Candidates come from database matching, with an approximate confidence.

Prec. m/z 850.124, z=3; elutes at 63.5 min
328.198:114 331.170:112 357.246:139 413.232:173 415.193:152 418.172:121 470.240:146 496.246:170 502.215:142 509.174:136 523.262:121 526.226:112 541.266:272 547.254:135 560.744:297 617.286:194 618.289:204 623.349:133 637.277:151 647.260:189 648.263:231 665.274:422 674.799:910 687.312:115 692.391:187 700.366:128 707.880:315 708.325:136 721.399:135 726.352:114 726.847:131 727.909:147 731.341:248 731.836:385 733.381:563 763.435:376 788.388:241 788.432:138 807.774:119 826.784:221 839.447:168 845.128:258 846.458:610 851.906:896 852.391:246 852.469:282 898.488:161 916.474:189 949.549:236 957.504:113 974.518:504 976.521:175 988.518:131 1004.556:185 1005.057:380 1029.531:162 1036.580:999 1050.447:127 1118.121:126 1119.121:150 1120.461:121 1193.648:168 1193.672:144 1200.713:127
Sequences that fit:
1. AGGQQVTLTTHAPFGLGAHFTVPLK, 0.90
PTMs: none
Molecular formula: C117H182N32O32
Explained intensity: 12%
Bond coverage: 7 of 24
Source protein: Transmembrane protein 223 (TMEM223, A0PJW6)
Location: 128-152
Organism: Homo sapiens
Ion assignments: 357.25: y3, 523.26: b6-H2O, 541.27: b6, 692.39: y13 2+, 727.91: y14 2+, 788.43: y22 3+, 957.50: b10, 1004.56: y19 2+, 1005.06: y19 2+ 13C, 1118.12: y21 2+

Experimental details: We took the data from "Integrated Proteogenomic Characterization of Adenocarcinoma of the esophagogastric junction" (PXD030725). Sample from Homo sapiens. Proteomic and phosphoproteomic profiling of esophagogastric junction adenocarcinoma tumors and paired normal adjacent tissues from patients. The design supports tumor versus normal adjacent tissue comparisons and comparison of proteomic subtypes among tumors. The sample: material: esophagogastric junction tissue. Proteolytic enzyme: trypsin. MS/MS acquired on autoflex.